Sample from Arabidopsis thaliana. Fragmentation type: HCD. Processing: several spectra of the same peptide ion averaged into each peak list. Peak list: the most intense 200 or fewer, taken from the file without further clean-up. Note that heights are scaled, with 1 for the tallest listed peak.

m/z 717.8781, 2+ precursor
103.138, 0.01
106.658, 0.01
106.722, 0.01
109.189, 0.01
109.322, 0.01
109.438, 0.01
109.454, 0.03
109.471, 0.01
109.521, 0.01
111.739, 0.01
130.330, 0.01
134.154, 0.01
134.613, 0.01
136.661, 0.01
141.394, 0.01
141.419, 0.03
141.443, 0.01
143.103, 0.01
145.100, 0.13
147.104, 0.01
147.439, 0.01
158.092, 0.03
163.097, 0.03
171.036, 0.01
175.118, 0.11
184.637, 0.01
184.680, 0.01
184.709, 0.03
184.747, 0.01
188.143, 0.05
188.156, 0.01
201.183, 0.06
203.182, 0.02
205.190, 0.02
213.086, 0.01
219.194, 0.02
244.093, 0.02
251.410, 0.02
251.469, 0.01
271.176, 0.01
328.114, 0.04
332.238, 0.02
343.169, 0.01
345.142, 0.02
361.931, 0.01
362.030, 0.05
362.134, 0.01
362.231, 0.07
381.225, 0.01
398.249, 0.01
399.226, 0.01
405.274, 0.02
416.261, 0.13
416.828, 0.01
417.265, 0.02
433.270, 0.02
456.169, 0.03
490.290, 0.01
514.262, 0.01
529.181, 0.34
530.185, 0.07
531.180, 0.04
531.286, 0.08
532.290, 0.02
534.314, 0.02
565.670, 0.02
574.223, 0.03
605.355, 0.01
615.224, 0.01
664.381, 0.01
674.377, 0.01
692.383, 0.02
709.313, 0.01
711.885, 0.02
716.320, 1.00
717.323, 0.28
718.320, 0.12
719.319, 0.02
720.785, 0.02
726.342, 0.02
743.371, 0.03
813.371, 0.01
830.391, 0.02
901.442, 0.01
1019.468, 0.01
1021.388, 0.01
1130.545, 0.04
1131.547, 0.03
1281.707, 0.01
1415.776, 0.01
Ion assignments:
158.092 y1-NH3
175.118 y1
271.176 y2-NH3
328.114 internal PDD
362.231 b1
398.249 y3-H2O
399.226 y3-NH3
405.274 a2
416.261 y3
417.265 y3 13C
433.270 b2
456.169 internal PDDQ
514.262 y4-NH3
531.286 y4
532.290 y4 13C
534.314 b3
605.355 b4
664.381 a5
674.377 b5-H2O
692.383 b5
726.342 y6-NH3
743.371 y6
813.371 y7-NH3
830.391 y7
901.442 y8
1019.468 b8
1130.545 b9-NH3
1131.547 b9-NH3 13C
Best hit: (+304.21)-GATASPDDQLR [0.99]
Formula: C52[13C]7H99N18[15N]O22
Calculated mass: 1433.7417 Da
Bond coverage: 8 of 10
Protein: Probable plastid-lipid-associated protein 4, chloroplastic (PAP4, Q9LU85)
Residues: 88-98